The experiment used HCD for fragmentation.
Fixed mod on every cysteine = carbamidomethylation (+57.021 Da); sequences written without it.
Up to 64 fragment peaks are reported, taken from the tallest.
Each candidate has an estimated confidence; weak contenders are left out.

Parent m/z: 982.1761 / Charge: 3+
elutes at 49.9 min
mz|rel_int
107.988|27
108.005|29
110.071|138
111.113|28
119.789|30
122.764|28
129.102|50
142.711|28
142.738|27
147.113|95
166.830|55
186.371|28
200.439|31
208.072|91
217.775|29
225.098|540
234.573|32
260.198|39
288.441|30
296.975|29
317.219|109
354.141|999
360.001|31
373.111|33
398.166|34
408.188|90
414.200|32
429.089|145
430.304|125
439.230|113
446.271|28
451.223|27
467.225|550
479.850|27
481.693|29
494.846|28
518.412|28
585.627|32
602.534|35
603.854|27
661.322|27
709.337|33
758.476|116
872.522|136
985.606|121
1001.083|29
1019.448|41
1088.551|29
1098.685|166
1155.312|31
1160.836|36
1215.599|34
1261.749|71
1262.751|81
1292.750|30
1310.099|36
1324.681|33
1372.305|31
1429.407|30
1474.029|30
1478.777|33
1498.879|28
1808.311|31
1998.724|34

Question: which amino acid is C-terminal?
Lysine [K].

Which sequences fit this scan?
SHELPCGHTQTVQAHYILNGGTLLGLK (prob. 0.99)

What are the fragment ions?
354.141: b3, 467.225: b4, 225.098: b2, 1098.685: y11, 110.071: imm(H), 872.522: y9, 430.304: y4, 985.606: y10, 758.476: y8, 439.230: a4, 317.219: y3, 147.113: y1, 1262.751: y12+i, 1261.749: y12, 129.102: y1-18, 1019.448: b9, 260.198: y2

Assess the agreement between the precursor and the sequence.
m/z (calc) = 982.1748; error = +1.3 ppm.

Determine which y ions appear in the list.
y1, y2, y3, y4, y8, y9, y10, y11 and y12.